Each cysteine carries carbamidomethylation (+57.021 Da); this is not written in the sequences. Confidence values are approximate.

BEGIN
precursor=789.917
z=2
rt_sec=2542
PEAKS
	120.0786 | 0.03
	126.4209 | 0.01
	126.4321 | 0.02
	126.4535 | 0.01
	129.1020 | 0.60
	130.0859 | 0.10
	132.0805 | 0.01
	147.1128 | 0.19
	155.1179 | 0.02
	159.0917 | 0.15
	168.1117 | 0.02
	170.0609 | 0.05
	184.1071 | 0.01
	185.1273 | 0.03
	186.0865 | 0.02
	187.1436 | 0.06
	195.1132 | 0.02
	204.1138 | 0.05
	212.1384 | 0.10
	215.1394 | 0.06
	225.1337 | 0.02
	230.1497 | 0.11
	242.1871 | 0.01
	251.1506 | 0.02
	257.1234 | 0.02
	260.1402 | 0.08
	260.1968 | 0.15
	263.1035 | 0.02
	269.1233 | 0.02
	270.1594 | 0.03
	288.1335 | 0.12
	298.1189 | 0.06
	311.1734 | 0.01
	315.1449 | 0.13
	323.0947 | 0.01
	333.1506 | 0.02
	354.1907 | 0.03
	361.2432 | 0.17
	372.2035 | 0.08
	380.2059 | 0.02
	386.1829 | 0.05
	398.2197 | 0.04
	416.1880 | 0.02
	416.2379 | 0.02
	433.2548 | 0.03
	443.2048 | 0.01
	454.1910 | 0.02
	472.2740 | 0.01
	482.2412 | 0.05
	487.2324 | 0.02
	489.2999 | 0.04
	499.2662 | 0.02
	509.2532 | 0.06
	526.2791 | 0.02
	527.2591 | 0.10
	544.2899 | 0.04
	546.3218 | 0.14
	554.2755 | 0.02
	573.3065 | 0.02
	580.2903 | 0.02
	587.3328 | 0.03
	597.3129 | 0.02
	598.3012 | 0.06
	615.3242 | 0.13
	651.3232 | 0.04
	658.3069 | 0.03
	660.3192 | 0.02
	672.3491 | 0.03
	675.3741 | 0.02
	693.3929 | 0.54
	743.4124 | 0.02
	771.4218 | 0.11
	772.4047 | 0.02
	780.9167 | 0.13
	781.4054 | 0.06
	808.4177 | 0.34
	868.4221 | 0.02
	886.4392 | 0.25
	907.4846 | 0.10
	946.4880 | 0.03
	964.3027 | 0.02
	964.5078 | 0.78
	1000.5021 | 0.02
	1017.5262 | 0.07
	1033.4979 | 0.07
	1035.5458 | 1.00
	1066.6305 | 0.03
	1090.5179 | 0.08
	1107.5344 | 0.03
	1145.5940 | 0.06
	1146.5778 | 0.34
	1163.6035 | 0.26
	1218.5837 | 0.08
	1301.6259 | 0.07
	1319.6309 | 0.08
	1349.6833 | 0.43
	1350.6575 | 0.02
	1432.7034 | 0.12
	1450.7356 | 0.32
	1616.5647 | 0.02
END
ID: KTWQAGVDFGQTLK
Match probability: 99%
Next best: -
Elemental formula: C72H111N19O21
Theoretical neutral mass: 1577.8202 Da
Share of listed intensity explained: 89%
Bond coverage: 13 of 13
Source protein: Uncharacterized protein (SMACR_05524, A0A8S8ZZB1)
Neutral mass: 1577.819 Da
Residues the ladder does not order: none
Labelled peaks: y1 = 147.1128, y2 = 260.1968, y3 = 361.2432, y4 = 489.2999, y5 = 546.3218, y6 = 693.3929, y7 = 808.4177, y8 = 907.4846, y9 = 964.5078, y10 = 1035.5458, y11 = 1163.6035, y12 = 1349.6833, y13 = 1450.7356, b2 = 230.1497, b4 = 544.2899, b5 = 615.3242, b6 = 672.3491, b7 = 771.4218, b8 = 886.4392, b9 = 1033.4979, b10 = 1090.5179, b11 = 1218.5837, b12 = 1319.6309, b12^2+ = 660.3192, b13 = 1432.7034, y1-H2O = 129.1020, y1-NH3 = 130.0859, y2-H2O = 242.1871, y4-NH3 = 472.2740, y6-H2O = 675.3741, y9-H2O = 946.4880, y10-H2O = 1017.5262, y11-H2O = 1145.5940, y11-NH3 = 1146.5778, y11-H2O^2+ = 573.3065, b2-H2O = 212.1384, b3-H2O = 398.2197, b4-H2O = 526.2791, b4-NH3 = 527.2591, b5-H2O = 597.3129, b5-NH3 = 598.3012, b8-H2O = 868.4221, b12-H2O = 1301.6259, b12-H2O^2+ = 651.3232, a5 = 587.3328, precursor-H2O^2+ = 780.9167, precursor-NH3^2+ = 781.4054, int. GQ = 186.0865, int. TL-CO = 187.1436, int. TL = 215.1394, int. QAG = 257.1234, int. TW-CO = 260.1402, int. DF = 263.1035, int. TW = 288.1335, int. WQ = 315.1449, int. WQA = 386.1829, int. WQAG = 443.2048, int. TWQA = 487.2324, immonium F = 120.0786, immonium W = 159.0917

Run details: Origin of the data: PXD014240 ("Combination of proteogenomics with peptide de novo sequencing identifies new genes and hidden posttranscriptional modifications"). Sample source (organism): Sordaria macrospora. Conditions of this sample: strain: R19027 (wild type); genotype: wild type; genome: PRJNA391581; material: mycelium; time: 7 days; medium: BMM liquid medium; method: trypsin digestion, pH 8. Cleaved with trypsin.